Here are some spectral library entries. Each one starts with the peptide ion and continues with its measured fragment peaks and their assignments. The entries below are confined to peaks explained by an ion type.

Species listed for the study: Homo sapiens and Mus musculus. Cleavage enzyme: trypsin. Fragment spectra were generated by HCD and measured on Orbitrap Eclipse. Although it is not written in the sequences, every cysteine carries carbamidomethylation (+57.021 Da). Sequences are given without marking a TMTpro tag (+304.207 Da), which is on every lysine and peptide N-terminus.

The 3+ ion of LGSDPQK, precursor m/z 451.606
185.056 3 internal SD-H2O
185.092 5 internal DP-CO
198.124 9 internal PQ-CO
203.066 2 internal SD
213.087 2 internal DP
226.119 25 internal PQ
226.164 5 y1 2+
281.680 13 y2-NH3 2+
290.193 2 y2 2+
305.215 81 whole tag
330.206 25 y3-NH3 2+
338.720 14 y3 2+
390.304 33 a1
418.299 57 b1
434.294 11 y1-NH3
475.320 42 b2
534.357 16 a3
544.342 28 b3-H2O
561.368 10 y2-H2O
562.352 99 b3
579.379 63 y2
659.369 8 b4-H2O
676.431 9 y3
677.379 100 b4
Est. probability: 0.95

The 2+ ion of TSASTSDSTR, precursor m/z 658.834
158.092 15 y1-NH3
175.119 39 y1
259.140 9 y2-NH3
276.167 9 y2
305.215 4 whole tag
345.188 9 y3-H2O
346.172 5 y3-NH3
363.199 100 y3
378.267 3 a1
406.262 10 b1
460.217 4 y4-H2O
461.199 6 y4-NH3
475.284 4 b2-H2O
478.226 7 y4
493.294 10 b2
564.331 15 b3
565.257 4 y5
633.353 6 b4-H2O
649.829 6 p-H2O 2+
651.363 14 b4
666.304 6 y6
734.400 5 b5-H2O
752.408 6 b5
753.336 6 y7
824.374 7 y8
893.397 5 y9-H2O
911.405 19 y9
954.468 22 b7
Est. probability: 0.99

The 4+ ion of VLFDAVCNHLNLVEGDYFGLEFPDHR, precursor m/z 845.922
120.081 52 immonium F
136.076 52 immonium Y
143.118 7 internal AV-CO
158.092 3 y1-NH3
171.113 7 internal AV
175.119 27 y1
201.123 6 internal VE-CO
215.139 5 internal LE-CO
229.118 4 internal VE
243.134 4 internal LE
262.632 5 y4 2+
284.087 3 internal EGD-H2O
294.167 4 y2-H2O
295.151 7 y2-NH3
300.155 4 internal GLE
302.098 3 internal EGD
305.214 10 whole tag
312.178 100 y2
350.146 5 internal PDH
365.193 4 internal NHL
368.159 4 internal YFG
376.288 4 a1
404.283 21 b1
447.221 3 internal LFDA
507.231 4 y4-NH3
517.367 14 b2
524.258 25 y4
664.435 5 b3
671.326 27 y5
680.854 12 b9 2+
681.354 18 b9 2+ isotope
728.886 3 b10-NH3 2+
737.396 15 b10 2+
779.462 21 b4
782.359 4 y6-H2O
785.909 4 b11-NH3 2+
794.417 31 b11 2+
800.368 21 y6
850.499 16 b5
850.958 21 b12 2+
900.492 10 b13 2+
913.450 7 y7
949.568 11 b6
952.463 3 y8-H2O
965.012 5 b14 2+
965.516 9 b14 2+ isotope
970.473 26 y8
1042.529 4 b16-NH3 2+
1051.037 18 b16 2+
1109.599 6 b7
1117.544 12 y9
1223.641 10 b8
Est. probability: 0.99

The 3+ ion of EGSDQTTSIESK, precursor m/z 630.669
173.128 16 internal SI-CO
201.123 4 internal SI
203.066 3 internal SD
244.092 8 internal DQ
305.214 20 whole tag
406.261 3 a1
434.257 38 b1
451.320 50 y1
473.268 3 b2-H2O
491.278 23 b2
520.341 4 y2-H2O
538.352 85 y2
550.316 6 a3
560.300 19 b3-H2O
578.310 43 b3
649.384 21 y3-H2O
667.394 82 y3
675.327 7 b4-H2O
693.337 100 b4
780.478 15 y4
793.400 10 a5
821.396 74 b5
867.510 12 y5
894.448 5 a6
904.433 18 b6-H2O
922.443 20 b6
968.560 4 y6
1005.481 8 b7-H2O
1023.490 6 b7
1082.530 3 a8
1092.513 31 b8-H2O
1110.524 7 b8
Est. probability: 0.99

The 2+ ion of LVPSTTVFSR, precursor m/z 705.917
120.081 12 immonium F
158.092 9 y1-NH3
175.119 52 y1
245.124 15 y2-NH3
262.151 8 y2
268.129 14 internal PST-H2O
284.160 5 internal VPS
286.140 5 internal PST
305.215 33 whole tag
387.188 15 internal PSTT
390.304 37 a1
392.193 14 y3-NH3
409.220 10 y3
418.299 98 b1
486.256 19 internal PSTTV
489.372 14 a2
508.288 11 y4
517.367 81 b2
609.336 9 y5
633.324 5 internal PSTTVF
683.442 4 b4-H2O
696.913 4 p-H2O 2+
701.453 9 b4
710.383 10 y6
784.489 8 b5-H2O
802.499 6 b5
876.457 9 y8-H2O
877.443 16 y8-NH3
885.536 12 b6-H2O
894.468 100 y8
903.547 10 b6
975.530 4 y9-H2O
976.512 6 y9-NH3
993.536 43 y9
1002.616 7 b7
Est. probability: 0.99

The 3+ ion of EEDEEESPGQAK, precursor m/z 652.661
155.081 27 internal PG
157.097 10 internal SP-CO
167.081 3 internal SP-H2O
172.108 24 internal QA-CO
185.092 9 internal SP
186.087 6 internal GQ
199.071 8 internal ES-H2O
200.103 3 internal QA
217.082 3 internal ES
224.103 4 internal SPG-H2O
226.164 4 y1 2+
227.066 2 internal ED-H2O
231.098 3 internal EE-CO
241.082 18 internal EE-H2O
242.113 6 internal SPG
245.077 5 internal ED
259.092 8 internal EE
261.682 3 y2 2+
283.140 40 internal PGQ
305.214 23 whole tag
354.177 6 internal PGQA
370.172 5 internal SPGQ
394.235 7 y5-NH3 2+
402.749 16 y5 2+
406.262 7 a1
434.257 31 b1
451.320 100 y1
522.357 93 y2
535.305 4 a2
563.300 21 b2
632.407 2 y3-H2O
633.389 9 y3-NH3
650.417 13 y3
660.317 4 b3-H2O
678.326 71 b3
690.411 16 y4-NH3
707.437 50 y4
779.374 15 a4
789.360 2 b4-H2O
804.489 21 y5
807.368 67 b4
891.521 3 y6
908.415 14 a5
918.400 3 b5-H2O
936.411 51 b5
1037.458 10 a6
1065.453 27 b6
1066.456 30 b6 isotope
1124.490 7 a7
1125.494 9 a7 isotope
1134.474 7 b7-H2O
1152.485 10 b7
Est. probability: 0.99